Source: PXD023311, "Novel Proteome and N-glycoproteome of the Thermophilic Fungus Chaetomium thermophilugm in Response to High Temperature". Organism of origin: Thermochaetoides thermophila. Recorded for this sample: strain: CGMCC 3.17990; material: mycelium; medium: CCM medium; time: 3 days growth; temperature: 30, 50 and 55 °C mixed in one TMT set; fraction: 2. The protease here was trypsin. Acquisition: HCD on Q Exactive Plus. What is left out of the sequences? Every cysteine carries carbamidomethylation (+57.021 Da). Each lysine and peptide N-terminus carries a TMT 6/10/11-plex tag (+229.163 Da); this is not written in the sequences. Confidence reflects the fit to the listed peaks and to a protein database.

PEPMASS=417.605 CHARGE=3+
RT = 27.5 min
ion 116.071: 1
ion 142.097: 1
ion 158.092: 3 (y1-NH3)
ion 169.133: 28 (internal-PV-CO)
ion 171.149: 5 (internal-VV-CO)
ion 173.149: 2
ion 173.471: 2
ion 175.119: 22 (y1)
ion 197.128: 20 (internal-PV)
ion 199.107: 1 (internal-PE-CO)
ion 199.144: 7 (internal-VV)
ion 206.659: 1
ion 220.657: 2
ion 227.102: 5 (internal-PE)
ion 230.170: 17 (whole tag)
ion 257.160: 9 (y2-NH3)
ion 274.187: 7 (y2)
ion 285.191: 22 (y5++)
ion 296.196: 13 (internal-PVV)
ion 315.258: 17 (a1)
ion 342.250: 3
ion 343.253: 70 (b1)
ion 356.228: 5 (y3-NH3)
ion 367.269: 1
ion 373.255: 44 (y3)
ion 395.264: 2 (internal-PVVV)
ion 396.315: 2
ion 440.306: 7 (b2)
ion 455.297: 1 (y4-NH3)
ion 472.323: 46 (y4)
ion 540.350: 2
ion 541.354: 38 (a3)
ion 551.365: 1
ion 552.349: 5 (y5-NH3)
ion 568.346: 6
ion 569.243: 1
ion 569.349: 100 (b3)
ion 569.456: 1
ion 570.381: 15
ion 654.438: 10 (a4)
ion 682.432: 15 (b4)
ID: LPEIPVVVR
P(correct): 0.99
Other possibilities: -
Formula: C56[13C]4H104N13[15N]O14
Matched intensity: 92%
Backbone bonds with an ion: 8 of 8
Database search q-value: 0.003
Observed mass: 1249.793 Da